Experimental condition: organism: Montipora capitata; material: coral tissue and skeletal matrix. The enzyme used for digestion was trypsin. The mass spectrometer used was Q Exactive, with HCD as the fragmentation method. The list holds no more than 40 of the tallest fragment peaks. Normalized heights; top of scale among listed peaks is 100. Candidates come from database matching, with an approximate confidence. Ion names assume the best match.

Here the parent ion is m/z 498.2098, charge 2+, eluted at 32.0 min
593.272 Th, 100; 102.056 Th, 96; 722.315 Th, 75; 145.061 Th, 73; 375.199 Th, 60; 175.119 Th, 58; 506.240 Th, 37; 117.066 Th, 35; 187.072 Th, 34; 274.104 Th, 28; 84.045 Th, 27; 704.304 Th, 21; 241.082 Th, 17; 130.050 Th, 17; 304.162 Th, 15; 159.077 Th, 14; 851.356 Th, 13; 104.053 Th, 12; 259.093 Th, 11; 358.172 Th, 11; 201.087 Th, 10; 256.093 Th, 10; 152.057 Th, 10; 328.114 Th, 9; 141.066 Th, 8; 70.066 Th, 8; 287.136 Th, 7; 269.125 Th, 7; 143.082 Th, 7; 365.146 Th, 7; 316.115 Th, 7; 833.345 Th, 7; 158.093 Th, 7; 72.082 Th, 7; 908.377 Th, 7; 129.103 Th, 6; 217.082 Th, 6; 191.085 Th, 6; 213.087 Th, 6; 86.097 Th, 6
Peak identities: 175.119 (y1 +R), 304.162 (y2 +E), 375.199 (y3 +A), 506.240 (y4 +M), 593.272 (y5 +S), 722.315 (y6 +E), 851.356 (y7 +E), 908.377 (y8 +G), 145.061 (b2 +SG), 274.104 (b3 +E), 158.093 (y1-NH3), 287.136 (y2-NH3), 358.172 (y3-NH3), 704.304 (y6-H2O), 833.345 (y7-H2O), 256.093 (b3-H2O), 117.066 (a2), 159.077 (GE-CO internal), 187.072 (GE internal), 201.087 (AE internal), 217.082 (ES internal), 241.082 (EE-H2O internal), 259.093 (EE internal), 316.115 (GEE internal), 84.045 (immonium E-H2O), 102.056 (immonium E), 104.053 (immonium M)
First choice: SGEESMAER, probability 0.99
Mods: none
Formula: C37H62N12O18S
Intensity explained: 89%
Bond coverage: 8 of 8
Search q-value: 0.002
Precursor neutral mass: 994.405 Da